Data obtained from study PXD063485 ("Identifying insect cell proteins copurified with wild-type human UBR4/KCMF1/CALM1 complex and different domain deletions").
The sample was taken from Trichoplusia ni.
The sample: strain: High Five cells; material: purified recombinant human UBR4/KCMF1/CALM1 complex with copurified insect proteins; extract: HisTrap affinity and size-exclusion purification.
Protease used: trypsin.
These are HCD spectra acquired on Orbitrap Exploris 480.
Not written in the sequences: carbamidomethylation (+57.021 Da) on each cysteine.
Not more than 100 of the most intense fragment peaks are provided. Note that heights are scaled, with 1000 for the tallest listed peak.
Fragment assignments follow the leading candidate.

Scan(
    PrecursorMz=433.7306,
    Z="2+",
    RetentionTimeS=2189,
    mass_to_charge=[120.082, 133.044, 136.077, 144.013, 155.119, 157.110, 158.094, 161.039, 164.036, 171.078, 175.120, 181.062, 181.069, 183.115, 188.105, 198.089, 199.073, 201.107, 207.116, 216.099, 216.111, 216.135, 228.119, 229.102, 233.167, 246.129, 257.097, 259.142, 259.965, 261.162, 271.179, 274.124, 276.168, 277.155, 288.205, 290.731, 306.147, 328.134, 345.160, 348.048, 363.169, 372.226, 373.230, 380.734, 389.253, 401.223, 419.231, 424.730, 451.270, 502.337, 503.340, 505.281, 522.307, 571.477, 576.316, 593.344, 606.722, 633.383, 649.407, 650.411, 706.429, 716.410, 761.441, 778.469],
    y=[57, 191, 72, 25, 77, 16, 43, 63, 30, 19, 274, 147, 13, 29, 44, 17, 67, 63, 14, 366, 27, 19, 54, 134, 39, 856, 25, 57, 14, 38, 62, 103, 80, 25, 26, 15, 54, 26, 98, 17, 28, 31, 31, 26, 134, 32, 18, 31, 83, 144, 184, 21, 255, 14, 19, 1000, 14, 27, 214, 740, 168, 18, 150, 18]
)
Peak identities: 175.120 = y1 +R, 288.205 = y2 +L, 451.270 = y3 +Y, 522.307 = y4 +A, 593.344 = y5 +A, 706.429 = y6 +L, 274.124 = b2 +CL, 345.160 = b3 +A, 157.110 = y1-18, 158.094 = y1-17, 271.179 = y2-17, 505.281 = y4-17, 576.316 = y5-17, 133.044 = a1, 246.129 = a2, 424.730 = precursor-18^2, 277.155 = int. YL, 306.147 = int. AAY, 419.231 = int. LAAY, 136.077 = immonium Y
Shortlist:
1. CLAAYLR	0.99
PTMs: only the fixed ones; Elemental formula: C38H63N11O10S; Calculated monoisotopic mass: 865.4480 Da; Matched intensity: 50%; Bond coverage: 6 of 6; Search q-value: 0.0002; Protein match: E3 ubiquitin-protein ligase (LOC113498820, A0A7E5W2M6); Order not shown by the fragments: none